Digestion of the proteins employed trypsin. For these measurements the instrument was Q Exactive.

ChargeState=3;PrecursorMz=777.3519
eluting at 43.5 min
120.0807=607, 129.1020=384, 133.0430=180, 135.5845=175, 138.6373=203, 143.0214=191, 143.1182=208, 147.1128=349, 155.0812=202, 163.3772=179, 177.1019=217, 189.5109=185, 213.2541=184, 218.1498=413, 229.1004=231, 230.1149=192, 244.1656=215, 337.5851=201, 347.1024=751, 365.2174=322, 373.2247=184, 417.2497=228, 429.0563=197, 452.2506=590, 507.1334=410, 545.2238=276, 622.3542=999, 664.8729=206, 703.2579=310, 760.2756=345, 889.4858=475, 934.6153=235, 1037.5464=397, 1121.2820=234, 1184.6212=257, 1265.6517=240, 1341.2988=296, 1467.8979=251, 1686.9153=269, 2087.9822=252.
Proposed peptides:
* C[+57.0215]DAC[+57.0215]PVGFTGPMMQGVGISFAK (0.99)
Mods: carbamidomethylation on C1 and carbamidomethylation on C4
Elemental formula: C100H156N26O30S4
Monoisotopic mass: 2329.0364 Da
Bond coverage: 10 of 21
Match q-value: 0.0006
Order not shown by the fragments: C1-A3, P5-V6, F8-M12, M13-V16, G17-I18
Peaks accounted for: F immonium at 120.0807 | y1-H2O at 129.1020 | a1 at 133.0430 | y1 at 147.1128 | internal GP at 155.0812 | y2 at 218.1498 | internal PM at 229.1004 | b3 at 347.1024 | y3 at 365.2174 | y4 at 452.2506 | b4 at 507.1334 | internal PMMQG at 545.2238 | y6 at 622.3542 | b6 at 703.2579 | b7 at 760.2756 | y9-NH3 at 889.4858 | y10 at 1037.5464